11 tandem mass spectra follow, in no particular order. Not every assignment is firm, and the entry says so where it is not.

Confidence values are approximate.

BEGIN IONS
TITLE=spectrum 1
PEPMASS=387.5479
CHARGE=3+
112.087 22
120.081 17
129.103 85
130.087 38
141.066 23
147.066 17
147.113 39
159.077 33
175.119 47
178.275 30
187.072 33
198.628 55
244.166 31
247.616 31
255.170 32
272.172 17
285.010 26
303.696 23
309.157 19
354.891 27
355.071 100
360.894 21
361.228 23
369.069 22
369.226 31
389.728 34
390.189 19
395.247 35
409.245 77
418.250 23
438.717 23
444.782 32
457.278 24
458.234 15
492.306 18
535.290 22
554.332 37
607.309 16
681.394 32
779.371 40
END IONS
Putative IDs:
- RRT[Phospho]LPPNVK	0.99
Calculated monoisotopic mass: 1159.6227 Da
Backbone bonds with an ion: 5 of 8
Ion assignments: 129.103 (y1-18), 409.245 (b7-98^2), 198.628 (b3-98^2), 147.113 (y1), 130.087 (y1-17), 554.332 (y5), 255.170 (b4-98^2), 247.616 (b3^2), 354.891 (precursor-98^3), 457.278 (y4), 303.696 (b5-98^2), 112.087 (imm(R-17)), 309.157 (int PPN), 607.309 (b4), 458.234 (b7^2)

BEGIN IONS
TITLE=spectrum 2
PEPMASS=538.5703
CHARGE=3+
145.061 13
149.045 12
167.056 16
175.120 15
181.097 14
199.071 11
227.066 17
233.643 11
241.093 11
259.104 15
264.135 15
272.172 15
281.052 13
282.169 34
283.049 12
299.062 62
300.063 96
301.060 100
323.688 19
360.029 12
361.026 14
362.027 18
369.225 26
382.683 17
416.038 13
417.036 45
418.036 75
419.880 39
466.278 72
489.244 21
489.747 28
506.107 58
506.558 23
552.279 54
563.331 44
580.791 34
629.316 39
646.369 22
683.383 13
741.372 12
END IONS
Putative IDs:
- SGGGPGPSGSET[Phospho]PPPPR	0.90
Calculated monoisotopic mass: 1612.6883 Da
Backbone bonds with an ion: 7 of 16
Ion assignments: 466.278 (y4), 552.279 (y11-98^2), 563.331 (y5), 629.316 (y13-98^2), 282.169 (y5^2), 580.791 (y12-98^2), 369.225 (y3), 646.369 (y6-98), 323.688 (y6-98^2), 175.120 (y1), 259.104 (b4), 272.172 (y2), 145.061 (b2), 233.643 (y4^2), 241.093 (b4-18)

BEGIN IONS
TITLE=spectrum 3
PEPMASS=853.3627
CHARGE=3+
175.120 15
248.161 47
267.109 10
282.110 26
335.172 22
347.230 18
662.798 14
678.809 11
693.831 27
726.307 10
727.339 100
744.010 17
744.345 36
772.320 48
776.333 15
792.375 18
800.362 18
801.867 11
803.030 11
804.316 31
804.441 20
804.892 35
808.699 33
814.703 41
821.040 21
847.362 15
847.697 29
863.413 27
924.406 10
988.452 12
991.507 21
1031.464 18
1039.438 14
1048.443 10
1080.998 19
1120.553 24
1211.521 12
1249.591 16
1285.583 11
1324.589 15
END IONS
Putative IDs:
- ETS[Phospho]VSKEDTDHEEKASNEDVTK	0.55
- ET[Phospho]SVSKEDTDHEEKASNEDVTK	0.40
The peaks do not settle the modification site.
Ion assignments, assuming the first: 248.161 (y2), 847.697 (precursor-17^3), 863.413 (y8), 693.831 (y12^2), 1120.553 (y10), 991.507 (y9), 1080.998 (y19^2), 792.375 (y7), 1031.464 (y18^2), 347.230 (y3), 1249.591 (y11), 847.362 (precursor-18^3), 1211.521 (b11-98), 801.867 (y14^2)

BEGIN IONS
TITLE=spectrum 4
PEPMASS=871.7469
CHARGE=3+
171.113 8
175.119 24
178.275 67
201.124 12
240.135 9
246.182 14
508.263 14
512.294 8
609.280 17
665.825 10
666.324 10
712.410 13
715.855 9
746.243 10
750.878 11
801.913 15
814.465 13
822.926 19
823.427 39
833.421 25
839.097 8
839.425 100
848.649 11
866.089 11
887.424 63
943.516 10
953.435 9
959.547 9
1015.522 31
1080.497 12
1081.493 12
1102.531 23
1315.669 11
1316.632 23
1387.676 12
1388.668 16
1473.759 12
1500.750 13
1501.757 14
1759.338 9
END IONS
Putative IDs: unidentified

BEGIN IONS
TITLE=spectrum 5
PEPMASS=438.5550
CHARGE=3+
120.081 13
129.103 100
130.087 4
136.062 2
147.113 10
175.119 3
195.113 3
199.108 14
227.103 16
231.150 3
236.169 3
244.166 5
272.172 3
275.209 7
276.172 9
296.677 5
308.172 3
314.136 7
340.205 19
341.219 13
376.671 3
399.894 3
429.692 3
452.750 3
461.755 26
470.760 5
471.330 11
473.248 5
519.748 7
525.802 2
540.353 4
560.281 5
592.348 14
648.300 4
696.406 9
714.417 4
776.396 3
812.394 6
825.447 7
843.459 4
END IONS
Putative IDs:
- FKPESSS[Phospho]PVKK	0.85
- FKPESS[Phospho]SPVKK	0.10
- FKPES[Phospho]SSPVKK	0.05
The peaks do not settle the modification site.
Calculated monoisotopic mass: 1312.6428 Da
Backbone bonds with an ion: 5 of 10
Ion assignments, assuming the first: 129.103 (y1-18), 120.081 (imm(F)), 471.330 (y4), 147.113 (y1), 276.172 (b2), 519.748 (y9^2), 314.136 (int PES), 275.209 (y2), 812.394 (y7), 470.760 (y9-98^2), 714.417 (y7-98), 843.459 (y8-98), 130.087 (y1-17), 540.353 (y5-98), 236.169 (y4^2)

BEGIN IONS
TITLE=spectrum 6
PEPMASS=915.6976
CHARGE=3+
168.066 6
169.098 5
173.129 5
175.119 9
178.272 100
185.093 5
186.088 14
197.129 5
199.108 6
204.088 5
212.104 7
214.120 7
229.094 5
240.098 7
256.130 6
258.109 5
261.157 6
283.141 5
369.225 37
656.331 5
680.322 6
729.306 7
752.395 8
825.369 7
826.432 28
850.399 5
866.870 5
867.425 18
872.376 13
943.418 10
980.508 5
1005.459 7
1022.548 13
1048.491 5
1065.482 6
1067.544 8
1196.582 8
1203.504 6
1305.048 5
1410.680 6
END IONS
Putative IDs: unassigned

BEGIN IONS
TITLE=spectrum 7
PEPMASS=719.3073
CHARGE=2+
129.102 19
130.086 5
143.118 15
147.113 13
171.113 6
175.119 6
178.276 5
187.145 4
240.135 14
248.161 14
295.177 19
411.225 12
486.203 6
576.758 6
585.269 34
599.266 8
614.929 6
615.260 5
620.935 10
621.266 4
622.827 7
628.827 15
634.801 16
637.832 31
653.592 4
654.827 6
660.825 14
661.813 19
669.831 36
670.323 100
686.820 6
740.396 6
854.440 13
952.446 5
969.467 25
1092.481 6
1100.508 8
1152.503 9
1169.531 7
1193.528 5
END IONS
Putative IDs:
- AVS[Phospho]MDNSNKYTK	0.99
Calculated monoisotopic mass: 1436.6007 Da
Backbone bonds with an ion: 8 of 11
Ion assignments: 670.323 (precursor-98^2), 585.269 (y10-98^2), 969.467 (y8), 129.102 (y1-18), 634.801 (y11-98^2), 143.118 (a2), 248.161 (y2), 240.135 (b3-98), 854.440 (y7), 147.113 (y1), 411.225 (y3), 1100.508 (y9), 1169.531 (y10-98), 740.396 (y6), 486.203 (b5-98), 1092.481 (b10-98), 171.113 (b2), 130.086 (y1-17), 1193.528 (b11-98), 952.446 (y8-17)

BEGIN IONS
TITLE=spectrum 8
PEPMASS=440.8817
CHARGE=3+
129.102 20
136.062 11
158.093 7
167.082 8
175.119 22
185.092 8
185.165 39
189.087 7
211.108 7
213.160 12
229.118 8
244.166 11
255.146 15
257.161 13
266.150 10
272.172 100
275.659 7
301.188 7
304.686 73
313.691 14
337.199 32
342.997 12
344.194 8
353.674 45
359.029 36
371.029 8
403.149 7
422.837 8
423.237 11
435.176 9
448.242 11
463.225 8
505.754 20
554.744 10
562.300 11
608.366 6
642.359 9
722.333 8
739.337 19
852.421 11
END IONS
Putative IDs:
- VLDTADPRT[Phospho]PR	0.99
Calculated monoisotopic mass: 1319.6235 Da
Backbone bonds with an ion: 4 of 10
Ion assignments: 272.172 (y2), 304.686 (y5-98^2), 353.674 (y5^2), 185.165 (a2), 175.119 (y1), 505.754 (y9-98^2), 255.146 (y2-17), 213.160 (b2), 562.300 (y10-98^2), 448.242 (y8-98^2), 554.744 (y9^2), 435.176 (y3-18), 229.118 (int LD), 403.149 (int DTAD), 158.093 (y1-17), 608.366 (y5-98)

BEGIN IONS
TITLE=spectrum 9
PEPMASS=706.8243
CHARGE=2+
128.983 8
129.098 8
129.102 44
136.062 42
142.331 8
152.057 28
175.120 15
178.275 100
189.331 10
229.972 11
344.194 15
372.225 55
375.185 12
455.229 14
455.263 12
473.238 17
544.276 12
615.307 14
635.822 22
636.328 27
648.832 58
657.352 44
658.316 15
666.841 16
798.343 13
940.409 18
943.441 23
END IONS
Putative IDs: unassigned

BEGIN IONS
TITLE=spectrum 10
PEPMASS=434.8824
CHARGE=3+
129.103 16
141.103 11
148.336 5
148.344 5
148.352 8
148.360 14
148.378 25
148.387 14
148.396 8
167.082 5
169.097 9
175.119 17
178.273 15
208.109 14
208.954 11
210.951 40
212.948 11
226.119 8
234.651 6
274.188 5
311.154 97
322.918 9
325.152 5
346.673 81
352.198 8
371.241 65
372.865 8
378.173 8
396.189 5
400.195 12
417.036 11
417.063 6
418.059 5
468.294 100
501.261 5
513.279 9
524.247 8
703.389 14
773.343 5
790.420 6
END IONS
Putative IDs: unknown

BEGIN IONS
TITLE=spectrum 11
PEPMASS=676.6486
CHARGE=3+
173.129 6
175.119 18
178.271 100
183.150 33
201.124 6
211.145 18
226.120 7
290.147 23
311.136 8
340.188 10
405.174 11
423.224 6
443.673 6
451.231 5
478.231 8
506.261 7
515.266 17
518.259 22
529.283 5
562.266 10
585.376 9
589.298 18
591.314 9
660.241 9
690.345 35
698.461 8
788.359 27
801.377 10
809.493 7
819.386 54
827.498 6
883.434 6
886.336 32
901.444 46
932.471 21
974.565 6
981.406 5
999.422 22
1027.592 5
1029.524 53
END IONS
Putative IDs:
- S[Phospho]PGSPPGPELPIETALDDR	0.70
- SPGS[Phospho]PPGPELPIETALDDR	0.30
The peaks do not settle the modification site.
Ion assignments, assuming the first: 819.386 (y7), 1029.524 (y9), 901.444 (b10-98), 690.345 (y6), 183.150 (int LP-28), 886.336 (b9), 788.359 (b9-98), 290.147 (y2), 999.422 (b10), 518.259 (y4), 932.471 (y8), 211.145 (int LP), 589.298 (y5), 175.119 (y1), 515.266 (y9^2), 405.174 (y3), 801.377 (y7-18), 340.188 (int PEL), 562.266 (b7-98), 591.314 (int PPGPEL), 660.241 (b7), 311.136 (b4-98), 478.231 (int PPGPE), 506.261 (y9-18^2), 981.406 (b10-18)

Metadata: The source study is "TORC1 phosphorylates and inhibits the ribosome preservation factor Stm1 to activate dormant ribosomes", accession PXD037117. Species listed for the study: Saccharomyces cerevisiae and Homo sapiens. Measured on Orbitrap Fusion Lumos.